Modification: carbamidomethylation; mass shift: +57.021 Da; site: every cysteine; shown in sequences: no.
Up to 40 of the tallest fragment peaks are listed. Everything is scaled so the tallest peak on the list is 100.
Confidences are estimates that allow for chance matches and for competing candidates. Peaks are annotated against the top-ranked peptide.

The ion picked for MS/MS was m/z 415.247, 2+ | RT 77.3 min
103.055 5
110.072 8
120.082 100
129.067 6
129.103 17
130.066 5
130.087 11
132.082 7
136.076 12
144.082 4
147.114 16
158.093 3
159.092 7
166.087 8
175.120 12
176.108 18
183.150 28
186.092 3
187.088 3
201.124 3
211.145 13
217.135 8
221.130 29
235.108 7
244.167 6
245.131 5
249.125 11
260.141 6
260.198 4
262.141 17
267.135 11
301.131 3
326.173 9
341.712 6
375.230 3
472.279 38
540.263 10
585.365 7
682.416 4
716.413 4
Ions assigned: 147.11 -> y1; 262.14 -> y2; 375.23 -> y3; 472.28 -> y4; 585.37 -> y5; 682.42 -> y6; 341.71 -> y6^2; 245.13 -> b2; 129.10 -> y1-H2O; 130.09 -> y1-NH3; 217.14 -> a2; 183.15 -> PL-CO internal; 211.15 -> PL internal; 326.17 -> PID internal; 120.08 -> immonium F
Match: FPLPIDK (secure)
Modified residues: none
Formula: C41H64N8O10
Calculated mass: 828.4745 Da
Backbone bonds with an ion: 6 of 6
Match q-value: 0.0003
Taxon: Candida albicans

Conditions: The origin of the sample is Candida albicans. Sample conditions: material: isolated mitochondria; extract: FASP trypsin digest. Protein cleavage by trypsin. The peptide ions were fragmented by HCD; the mass spectrometer was LTQ Orbitrap Elite.